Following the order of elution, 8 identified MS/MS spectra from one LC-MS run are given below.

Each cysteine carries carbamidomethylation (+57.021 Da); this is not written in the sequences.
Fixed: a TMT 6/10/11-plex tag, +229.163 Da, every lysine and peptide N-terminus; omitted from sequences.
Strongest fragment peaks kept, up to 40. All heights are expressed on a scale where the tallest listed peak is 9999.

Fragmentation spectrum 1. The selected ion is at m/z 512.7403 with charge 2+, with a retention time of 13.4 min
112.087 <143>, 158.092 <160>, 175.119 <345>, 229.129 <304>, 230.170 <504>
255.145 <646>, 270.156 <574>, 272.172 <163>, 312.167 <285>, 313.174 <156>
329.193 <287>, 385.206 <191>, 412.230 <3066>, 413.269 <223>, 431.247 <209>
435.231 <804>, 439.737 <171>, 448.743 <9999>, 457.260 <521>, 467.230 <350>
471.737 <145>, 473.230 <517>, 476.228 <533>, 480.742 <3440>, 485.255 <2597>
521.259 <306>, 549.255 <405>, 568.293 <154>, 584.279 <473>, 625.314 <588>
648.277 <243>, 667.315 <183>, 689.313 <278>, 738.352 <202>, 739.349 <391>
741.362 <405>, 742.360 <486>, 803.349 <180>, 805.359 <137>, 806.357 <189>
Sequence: M(+15.99)GDM(+15.99)GPR
How sure: 90%
Fragment assignments:
112.087 <143> immonium R-NH3, 158.092 <160> y1-NH3, 175.119 <345> y1, 229.129 <304> n/a, 230.170 <504> intact tag
255.145 <646> y2-NH3, 270.156 <574> n/a, 272.172 <163> y2, 312.167 <285> y3-NH3, 313.174 <156> n/a
329.193 <287> y3, 385.206 <191> n/a, 412.230 <3066> y4-CH4SO, 413.269 <223> n/a, 431.247 <209> n/a
435.231 <804> n/a, 439.737 <171> n/a, 448.743 <9999> n/a, 457.260 <521> n/a, 467.230 <350> n/a
471.737 <145> n/a, 473.230 <517> n/a, 476.228 <533> y4, 480.742 <3440> precursor-CH4SO²⁺, 485.255 <2597> b3-CH4SO
521.259 <306> a3, 549.255 <405> b3, 568.293 <154> n/a, 584.279 <473> y6-CH4SO, 625.314 <588> n/a
648.277 <243> y6, 667.315 <183> n/a, 689.313 <278> b5-CH4SO, 738.352 <202> n/a, 739.349 <391> n/a
741.362 <405> n/a, 742.360 <486> n/a, 803.349 <180> n/a, 805.359 <137> n/a, 806.357 <189> n/a

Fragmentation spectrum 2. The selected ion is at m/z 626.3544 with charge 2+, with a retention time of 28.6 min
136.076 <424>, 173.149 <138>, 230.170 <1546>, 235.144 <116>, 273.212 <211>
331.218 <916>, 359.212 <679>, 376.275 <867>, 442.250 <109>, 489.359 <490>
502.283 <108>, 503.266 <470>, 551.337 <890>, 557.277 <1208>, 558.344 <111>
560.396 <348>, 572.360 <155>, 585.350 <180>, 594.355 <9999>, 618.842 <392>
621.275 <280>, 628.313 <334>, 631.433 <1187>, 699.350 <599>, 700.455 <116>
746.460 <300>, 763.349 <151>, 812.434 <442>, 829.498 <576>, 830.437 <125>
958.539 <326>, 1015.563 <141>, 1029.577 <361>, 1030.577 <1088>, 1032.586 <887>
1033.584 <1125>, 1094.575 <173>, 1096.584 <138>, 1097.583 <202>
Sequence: EM(+15.99)DAALK
How sure: 99%
Fragment assignments:
136.076 <424> n/a, 173.149 <138> n/a, 230.170 <1546> intact tag, 235.144 <116> n/a, 273.212 <211> n/a
331.218 <916> a1, 359.212 <679> b1, 376.275 <867> y1, 442.250 <109> b2-CH4SO, 489.359 <490> y2
502.283 <108> n/a, 503.266 <470> n/a, 551.337 <890> n/a, 557.277 <1208> b3-CH4SO, 558.344 <111> n/a
560.396 <348> y3, 572.360 <155> n/a, 585.350 <180> n/a, 594.355 <9999> precursor-CH4SO²⁺, 618.842 <392> n/a
621.275 <280> b3, 628.313 <334> b4-CH4SO, 631.433 <1187> y4, 699.350 <599> b5-CH4SO, 700.455 <116> n/a
746.460 <300> y5, 763.349 <151> b5, 812.434 <442> b6-CH4SO, 829.498 <576> y6-CH4SO, 830.437 <125> n/a
958.539 <326> n/a, 1015.563 <141> n/a, 1029.577 <361> n/a, 1030.577 <1088> n/a, 1032.586 <887> n/a
1033.584 <1125> n/a, 1094.575 <173> n/a, 1096.584 <138> n/a, 1097.583 <202> n/a

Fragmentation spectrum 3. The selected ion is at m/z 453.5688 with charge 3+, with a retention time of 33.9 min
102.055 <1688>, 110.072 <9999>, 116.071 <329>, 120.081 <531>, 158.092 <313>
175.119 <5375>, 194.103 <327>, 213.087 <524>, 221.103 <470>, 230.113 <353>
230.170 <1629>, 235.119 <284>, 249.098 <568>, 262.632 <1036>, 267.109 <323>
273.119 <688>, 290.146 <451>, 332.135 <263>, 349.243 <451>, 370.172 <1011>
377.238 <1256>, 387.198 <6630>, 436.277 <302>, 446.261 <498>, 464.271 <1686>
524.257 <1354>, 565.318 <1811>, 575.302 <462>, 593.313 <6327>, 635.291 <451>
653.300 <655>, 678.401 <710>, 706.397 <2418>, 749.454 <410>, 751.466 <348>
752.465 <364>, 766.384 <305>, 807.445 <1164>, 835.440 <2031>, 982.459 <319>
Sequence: FSELEHPDR
How sure: 99%
Fragment assignments:
102.055 <1688> immonium E, 110.072 <9999> immonium H, 116.071 <329> n/a, 120.081 <531> immonium F, 158.092 <313> y1-NH3
175.119 <5375> y1, 194.103 <327> y3²⁺, 213.087 <524> int(PD), 221.103 <470> n/a, 230.113 <353> n/a
230.170 <1629> intact tag, 235.119 <284> int(HP), 249.098 <568> int(EH-H2O), 262.632 <1036> y4²⁺, 267.109 <323> int(EH)
273.119 <688> y2-NH3, 290.146 <451> y2, 332.135 <263> n/a, 349.243 <451> a1, 370.172 <1011> y3-NH3
377.238 <1256> b1, 387.198 <6630> y3, 436.277 <302> a2, 446.261 <498> b2-H2O, 464.271 <1686> b2
524.257 <1354> y4, 565.318 <1811> a3, 575.302 <462> b3-H2O, 593.313 <6327> b3, 635.291 <451> y5-H2O
653.300 <655> y5, 678.401 <710> a4, 706.397 <2418> b4, 749.454 <410> n/a, 751.466 <348> n/a
752.465 <364> n/a, 766.384 <305> y6, 807.445 <1164> a5, 835.440 <2031> b5, 982.459 <319> y8

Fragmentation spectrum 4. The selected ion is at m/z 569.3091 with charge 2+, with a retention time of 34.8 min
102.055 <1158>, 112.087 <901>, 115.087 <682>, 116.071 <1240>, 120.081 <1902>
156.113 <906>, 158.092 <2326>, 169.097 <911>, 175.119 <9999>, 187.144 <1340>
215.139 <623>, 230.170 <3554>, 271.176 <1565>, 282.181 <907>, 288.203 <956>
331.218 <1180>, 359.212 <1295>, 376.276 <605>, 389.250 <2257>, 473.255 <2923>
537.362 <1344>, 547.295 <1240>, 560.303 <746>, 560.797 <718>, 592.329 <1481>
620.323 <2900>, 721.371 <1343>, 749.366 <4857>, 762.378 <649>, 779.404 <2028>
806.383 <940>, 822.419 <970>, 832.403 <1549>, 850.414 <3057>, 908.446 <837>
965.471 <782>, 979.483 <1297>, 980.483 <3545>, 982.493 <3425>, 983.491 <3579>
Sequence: ENFETLR
How sure: 99%
Fragment assignments:
102.055 <1158> immonium E, 112.087 <901> immonium R-NH3, 115.087 <682> n/a, 116.071 <1240> n/a, 120.081 <1902> immonium F
156.113 <906> n/a, 158.092 <2326> y1-NH3, 169.097 <911> n/a, 175.119 <9999> y1, 187.144 <1340> int(TL-CO)
215.139 <623> int(TL), 230.170 <3554> intact tag, 271.176 <1565> y2-NH3, 282.181 <907> n/a, 288.203 <956> y2
331.218 <1180> a1, 359.212 <1295> b1, 376.276 <605> n/a, 389.250 <2257> y3, 473.255 <2923> b2
537.362 <1344> n/a, 547.295 <1240> n/a, 560.303 <746> precursor-H2O²⁺, 560.797 <718> precursor-NH3²⁺, 592.329 <1481> a3
620.323 <2900> b3, 721.371 <1343> a4, 749.366 <4857> b4, 762.378 <649> y6-NH3, 779.404 <2028> y6
806.383 <940> n/a, 822.419 <970> a5, 832.403 <1549> b5-H2O, 850.414 <3057> b5, 908.446 <837> n/a
965.471 <782> n/a, 979.483 <1297> n/a, 980.483 <3545> n/a, 982.493 <3425> n/a, 983.491 <3579> n/a

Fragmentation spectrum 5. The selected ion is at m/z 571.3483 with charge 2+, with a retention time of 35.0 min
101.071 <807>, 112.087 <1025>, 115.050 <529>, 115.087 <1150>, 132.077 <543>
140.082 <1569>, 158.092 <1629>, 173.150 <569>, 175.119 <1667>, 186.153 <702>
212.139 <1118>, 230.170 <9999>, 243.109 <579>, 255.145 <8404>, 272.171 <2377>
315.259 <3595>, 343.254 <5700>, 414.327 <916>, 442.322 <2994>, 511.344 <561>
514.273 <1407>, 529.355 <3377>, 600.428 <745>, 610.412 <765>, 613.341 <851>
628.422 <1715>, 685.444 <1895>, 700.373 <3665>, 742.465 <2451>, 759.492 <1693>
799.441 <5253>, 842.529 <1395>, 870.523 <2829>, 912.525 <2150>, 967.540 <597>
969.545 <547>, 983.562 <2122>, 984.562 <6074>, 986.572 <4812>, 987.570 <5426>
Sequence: LVSVGGQPR
How sure: 99%
Fragment assignments:
101.071 <807> immonium Q, 112.087 <1025> immonium R-NH3, 115.050 <529> int(GG), 115.087 <1150> n/a, 132.077 <543> n/a
140.082 <1569> n/a, 158.092 <1629> y1-NH3, 173.150 <569> n/a, 175.119 <1667> y1, 186.153 <702> n/a
212.139 <1118> n/a, 230.170 <9999> intact tag, 243.109 <579> int(GGQ), 255.145 <8404> y2-NH3, 272.171 <2377> y2
315.259 <3595> a1, 343.254 <5700> b1, 414.327 <916> a2, 442.322 <2994> b2, 511.344 <561> b3-H2O
514.273 <1407> y5, 529.355 <3377> b3, 600.428 <745> a4, 610.412 <765> b4-H2O, 613.341 <851> y6
628.422 <1715> b4, 685.444 <1895> b5, 700.373 <3665> y7, 742.465 <2451> b6, 759.492 <1693> n/a
799.441 <5253> y8, 842.529 <1395> a7, 870.523 <2829> b7, 912.525 <2150> n/a, 967.540 <597> n/a
969.545 <547> n/a, 983.562 <2122> n/a, 984.562 <6074> n/a, 986.572 <4812> n/a, 987.570 <5426> n/a

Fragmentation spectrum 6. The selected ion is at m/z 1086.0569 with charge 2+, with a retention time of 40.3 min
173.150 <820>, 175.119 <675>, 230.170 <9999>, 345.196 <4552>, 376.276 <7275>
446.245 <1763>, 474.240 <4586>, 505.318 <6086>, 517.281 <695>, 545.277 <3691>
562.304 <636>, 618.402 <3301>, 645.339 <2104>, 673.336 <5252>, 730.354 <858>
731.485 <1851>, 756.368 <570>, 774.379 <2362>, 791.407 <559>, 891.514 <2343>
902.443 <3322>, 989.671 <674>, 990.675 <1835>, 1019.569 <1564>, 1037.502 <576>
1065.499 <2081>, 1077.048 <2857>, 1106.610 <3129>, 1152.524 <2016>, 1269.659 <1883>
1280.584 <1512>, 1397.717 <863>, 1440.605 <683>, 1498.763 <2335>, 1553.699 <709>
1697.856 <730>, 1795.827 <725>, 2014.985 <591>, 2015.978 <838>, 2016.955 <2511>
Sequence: DEAQTQYSQCLIEK
How sure: 99%
Fragment assignments:
173.150 <820> n/a, 175.119 <675> n/a, 230.170 <9999> intact tag, 345.196 <4552> b1, 376.276 <7275> y1
446.245 <1763> a2, 474.240 <4586> b2, 505.318 <6086> y2, 517.281 <695> a3, 545.277 <3691> b3
562.304 <636> n/a, 618.402 <3301> y3, 645.339 <2104> a4, 673.336 <5252> b4, 730.354 <858> n/a
731.485 <1851> y4, 756.368 <570> b5-H2O, 774.379 <2362> b5, 791.407 <559> n/a, 891.514 <2343> y5
902.443 <3322> b6, 989.671 <674> n/a, 990.675 <1835> n/a, 1019.569 <1564> y6, 1037.502 <576> a7
1065.499 <2081> b7, 1077.048 <2857> precursor-H2O²⁺, 1106.610 <3129> y7, 1152.524 <2016> b8, 1269.659 <1883> y8
1280.584 <1512> b9, 1397.717 <863> y9, 1440.605 <683> b10, 1498.763 <2335> y10, 1553.699 <709> b11
1697.856 <730> y12, 1795.827 <725> b13, 2014.985 <591> n/a, 2015.978 <838> n/a, 2016.955 <2511> n/a

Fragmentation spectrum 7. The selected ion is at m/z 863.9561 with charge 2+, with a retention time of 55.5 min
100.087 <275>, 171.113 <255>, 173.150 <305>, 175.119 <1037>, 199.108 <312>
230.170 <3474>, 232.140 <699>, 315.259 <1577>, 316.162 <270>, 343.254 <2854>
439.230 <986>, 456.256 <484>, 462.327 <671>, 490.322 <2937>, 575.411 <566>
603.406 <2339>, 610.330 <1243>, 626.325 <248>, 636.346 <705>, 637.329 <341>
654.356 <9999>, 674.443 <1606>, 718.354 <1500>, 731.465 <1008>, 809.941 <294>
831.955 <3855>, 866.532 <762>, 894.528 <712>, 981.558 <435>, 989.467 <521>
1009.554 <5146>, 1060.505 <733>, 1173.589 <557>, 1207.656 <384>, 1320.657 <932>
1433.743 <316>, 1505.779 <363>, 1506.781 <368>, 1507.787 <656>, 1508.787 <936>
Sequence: LFLAGYDPTPTM(+15.99)R
How sure: 99%
Fragment assignments:
100.087 <275> n/a, 171.113 <255> int(PT-CO), 173.150 <305> n/a, 175.119 <1037> y1, 199.108 <312> int(PT)
230.170 <3474> intact tag, 232.140 <699> n/a, 315.259 <1577> a1, 316.162 <270> n/a, 343.254 <2854> b1
439.230 <986> n/a, 456.256 <484> y4-CH4SO, 462.327 <671> a2, 490.322 <2937> b2, 575.411 <566> a3
603.406 <2339> b3, 610.330 <1243> n/a, 626.325 <248> n/a, 636.346 <705> n/a, 637.329 <341> n/a
654.356 <9999> y6-CH4SO, 674.443 <1606> b4, 718.354 <1500> y6, 731.465 <1008> b5, 809.941 <294> n/a
831.955 <3855> precursor-CH4SO²⁺, 866.532 <762> a6, 894.528 <712> b6, 981.558 <435> a7, 989.467 <521> y9-CH4SO
1009.554 <5146> b7, 1060.505 <733> y10-CH4SO, 1173.589 <557> y11-CH4SO, 1207.656 <384> b9, 1320.657 <932> y12-CH4SO
1433.743 <316> n/a, 1505.779 <363> n/a, 1506.781 <368> n/a, 1507.787 <656> n/a, 1508.787 <936> n/a

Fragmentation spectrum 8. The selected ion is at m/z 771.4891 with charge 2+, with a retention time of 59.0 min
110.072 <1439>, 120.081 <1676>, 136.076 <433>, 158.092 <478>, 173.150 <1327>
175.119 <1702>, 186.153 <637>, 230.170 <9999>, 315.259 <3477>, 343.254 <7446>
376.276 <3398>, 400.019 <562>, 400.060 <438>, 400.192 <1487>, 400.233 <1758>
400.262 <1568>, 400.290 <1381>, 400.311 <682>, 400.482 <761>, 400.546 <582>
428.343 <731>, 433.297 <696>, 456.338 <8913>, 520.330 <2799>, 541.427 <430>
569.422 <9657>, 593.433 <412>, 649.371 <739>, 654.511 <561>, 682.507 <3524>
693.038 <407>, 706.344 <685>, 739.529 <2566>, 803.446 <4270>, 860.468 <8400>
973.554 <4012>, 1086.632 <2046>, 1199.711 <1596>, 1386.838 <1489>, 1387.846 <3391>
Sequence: LLLLGPGESGK
How sure: 99%
Fragment assignments:
110.072 <1439> n/a, 120.081 <1676> n/a, 136.076 <433> n/a, 158.092 <478> n/a, 173.150 <1327> n/a
175.119 <1702> n/a, 186.153 <637> n/a, 230.170 <9999> intact tag, 315.259 <3477> a1, 343.254 <7446> b1
376.276 <3398> y1, 400.019 <562> n/a, 400.060 <438> n/a, 400.192 <1487> n/a, 400.233 <1758> n/a
400.262 <1568> n/a, 400.290 <1381> n/a, 400.311 <682> n/a, 400.482 <761> n/a, 400.546 <582> n/a
428.343 <731> a2, 433.297 <696> y2, 456.338 <8913> b2, 520.330 <2799> y3, 541.427 <430> a3
569.422 <9657> b3, 593.433 <412> n/a, 649.371 <739> y4, 654.511 <561> a4, 682.507 <3524> b4
693.038 <407> n/a, 706.344 <685> n/a, 739.529 <2566> b5, 803.446 <4270> y6, 860.468 <8400> y7
973.554 <4012> y8, 1086.632 <2046> y9, 1199.711 <1596> y10, 1386.838 <1489> n/a, 1387.846 <3391> n/a

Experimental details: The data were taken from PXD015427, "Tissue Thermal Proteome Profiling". Source organism: Rattus norvegicus. The protease here was trypsin. Instrument: Q Exactive (fragmentation by HCD).